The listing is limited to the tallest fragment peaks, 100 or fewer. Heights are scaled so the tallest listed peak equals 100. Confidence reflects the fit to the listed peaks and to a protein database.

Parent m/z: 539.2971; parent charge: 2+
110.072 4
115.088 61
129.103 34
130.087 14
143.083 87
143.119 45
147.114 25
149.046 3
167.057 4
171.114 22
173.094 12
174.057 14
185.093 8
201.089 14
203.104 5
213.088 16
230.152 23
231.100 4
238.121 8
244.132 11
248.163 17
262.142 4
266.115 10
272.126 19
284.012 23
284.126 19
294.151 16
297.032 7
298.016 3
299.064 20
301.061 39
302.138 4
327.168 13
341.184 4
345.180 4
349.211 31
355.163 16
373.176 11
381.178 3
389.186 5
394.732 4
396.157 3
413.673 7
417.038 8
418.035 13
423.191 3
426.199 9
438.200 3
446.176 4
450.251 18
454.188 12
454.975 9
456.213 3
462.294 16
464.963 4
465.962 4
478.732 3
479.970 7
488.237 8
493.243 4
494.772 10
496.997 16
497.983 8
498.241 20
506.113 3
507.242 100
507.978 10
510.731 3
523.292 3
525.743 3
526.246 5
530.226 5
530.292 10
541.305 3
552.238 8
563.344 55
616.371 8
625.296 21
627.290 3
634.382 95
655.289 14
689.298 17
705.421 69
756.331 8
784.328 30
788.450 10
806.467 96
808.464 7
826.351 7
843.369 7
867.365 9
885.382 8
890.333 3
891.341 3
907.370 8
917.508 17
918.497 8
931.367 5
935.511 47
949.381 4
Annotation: y1 +K at 147.114, y2 +T at 248.163, y3 +T at 349.211, y4 +L at 462.294, y5 +T at 563.344, y6 +A at 634.382, y7 +A at 705.421, y8 +T at 806.467, y9 +E at 935.511, b2 +AA at 143.083, b3 +E at 272.126, b4 +T at 373.176, y1-H2O at 129.103, y1-NH3 at 130.087, y2-H2O at 230.152, y6-H2O at 616.371, y8-H2O^2 at 394.732, y9-H2O at 917.508, y10-H2O^2 at 494.772, b4-H2O at 355.163, b5-H2O at 426.199, a2 at 115.088, a3 at 244.132, a4 at 345.180, precursor-H2O^2 at 530.292, internal TA at 173.094, internal TT-H2O at 185.093, internal AE at 201.089, internal TT at 203.104, internal ET-H2O at 213.088, internal ET at 231.100, internal AET-H2O at 284.126, internal AET at 302.138
Call: AAETAATLTTK (prob. 99%)
Molecular formula: C45H80N12O18 | Backbone bonds with an ion: 9 of 10 | From protein: Ribonucleoside-diphosphate reductase large subunit (RRM1, P23921) | Location: 60-70 | Order not shown by the fragments: none

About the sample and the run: The sample was sourced from Homo sapiens. Spectra were acquired by HCD fragmentation.